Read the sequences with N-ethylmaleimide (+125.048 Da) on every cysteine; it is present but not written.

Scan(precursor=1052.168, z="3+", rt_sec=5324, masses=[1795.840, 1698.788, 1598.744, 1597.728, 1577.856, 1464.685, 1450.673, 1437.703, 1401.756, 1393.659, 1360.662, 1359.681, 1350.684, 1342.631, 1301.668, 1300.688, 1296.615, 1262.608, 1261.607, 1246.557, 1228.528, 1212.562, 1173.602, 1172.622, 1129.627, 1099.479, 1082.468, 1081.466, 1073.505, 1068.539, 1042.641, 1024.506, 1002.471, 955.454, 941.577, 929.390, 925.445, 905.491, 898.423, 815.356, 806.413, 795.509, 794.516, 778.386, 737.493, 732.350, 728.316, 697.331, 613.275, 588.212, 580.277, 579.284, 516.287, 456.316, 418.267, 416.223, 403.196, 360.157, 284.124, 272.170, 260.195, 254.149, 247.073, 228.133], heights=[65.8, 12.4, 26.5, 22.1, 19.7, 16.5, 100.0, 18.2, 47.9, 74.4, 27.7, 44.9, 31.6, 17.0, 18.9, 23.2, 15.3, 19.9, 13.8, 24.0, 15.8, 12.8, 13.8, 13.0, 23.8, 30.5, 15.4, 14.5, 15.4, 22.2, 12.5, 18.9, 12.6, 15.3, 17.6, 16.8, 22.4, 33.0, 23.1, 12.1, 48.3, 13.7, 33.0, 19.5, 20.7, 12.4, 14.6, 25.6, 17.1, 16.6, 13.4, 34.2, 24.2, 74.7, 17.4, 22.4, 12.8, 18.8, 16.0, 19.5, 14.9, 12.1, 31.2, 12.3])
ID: SPATDLDDNLGFLPTFGPCYVNLYGSPR, probability 0.99
Formula: C143H208N34O45S | Monoisotopic mass: 3153.4754 Da | Share of listed intensity explained: 46% | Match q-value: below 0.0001 | Organism: Rattus norvegicus
Peak annotations: [(272.170, "y2"), (416.223, "y4"), (579.284, "y5"), (806.413, "y7"), (905.491, "y8"), (1068.539, "y9"), (1296.615, "y10"), (1393.659, "y11"), (697.331, "y11^2"), (1450.673, "y12"), (1597.728, "y13"), (1698.788, "y14"), (1795.840, "y15"), (898.423, "y15^2"), (929.390, "b9"), (1099.479, "b11"), (1246.557, "b12"), (1081.466, "b11-18"), (1082.468, "b11-17"), (1228.528, "b12-18"), (1342.631, "b13-17"), (228.133, "a3"), (403.196, "internal-PTFG"), (1598.744, "y13+i")]

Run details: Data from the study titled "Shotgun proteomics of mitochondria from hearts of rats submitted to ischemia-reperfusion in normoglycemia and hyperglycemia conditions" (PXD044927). Source organism: Rattus norvegicus. Sample conditions: material: cardiac mitochondria; treatment: ex vivo ischemia-reperfusion; medium: hyperglycemic Krebs-Henseleit buffer. The enzyme used for digestion was trypsin. Instrument | Q Exactive HF.